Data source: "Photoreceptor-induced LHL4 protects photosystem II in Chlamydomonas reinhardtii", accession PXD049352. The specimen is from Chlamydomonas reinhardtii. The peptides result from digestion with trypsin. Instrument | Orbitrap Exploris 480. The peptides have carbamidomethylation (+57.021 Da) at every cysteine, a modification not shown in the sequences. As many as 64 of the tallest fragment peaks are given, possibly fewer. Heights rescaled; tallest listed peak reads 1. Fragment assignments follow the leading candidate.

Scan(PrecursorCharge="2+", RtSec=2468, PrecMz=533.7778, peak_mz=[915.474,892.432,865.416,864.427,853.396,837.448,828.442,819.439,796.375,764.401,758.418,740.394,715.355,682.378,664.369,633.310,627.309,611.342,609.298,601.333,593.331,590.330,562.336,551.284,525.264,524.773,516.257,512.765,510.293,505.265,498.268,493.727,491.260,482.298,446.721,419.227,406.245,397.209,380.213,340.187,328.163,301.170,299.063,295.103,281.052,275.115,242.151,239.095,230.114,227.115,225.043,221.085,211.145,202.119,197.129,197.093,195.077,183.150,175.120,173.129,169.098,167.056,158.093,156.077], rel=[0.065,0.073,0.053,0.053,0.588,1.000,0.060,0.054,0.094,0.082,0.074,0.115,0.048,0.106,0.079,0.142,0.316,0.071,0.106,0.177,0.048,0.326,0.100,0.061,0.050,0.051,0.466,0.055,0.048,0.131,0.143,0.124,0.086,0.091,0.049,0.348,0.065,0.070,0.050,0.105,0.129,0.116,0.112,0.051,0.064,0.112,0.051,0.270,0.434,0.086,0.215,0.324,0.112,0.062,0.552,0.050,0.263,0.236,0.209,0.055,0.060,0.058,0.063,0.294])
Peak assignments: y1 = 156.077, a2 = 202.119, y2 = 227.115, b2 = 230.114, y3 = 328.163, internal-PIE = 340.187, internal-PIEG = 397.209, y8^2 = 419.227, y5 = 498.268, internal-PIEGL = 510.293, prec-H2O^2 = 524.773, prec-NH3^2 = 525.264, b5-H2O = 551.284, internal-PIEGLT = 611.342, y6 = 627.309, y7 = 740.394, y8-H2O = 819.439, y8 = 837.448
Leading candidate: TQPIEGLTAH - confident
Modified residues: none | Calculated monoisotopic mass: 1065.5455 Da | Matched intensity: 35% | Backbone bonds with an ion: 7 of 9 | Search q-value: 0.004 | Precursor neutral mass: 1065.541 Da | Peptide ends: one end was not made by the enzyme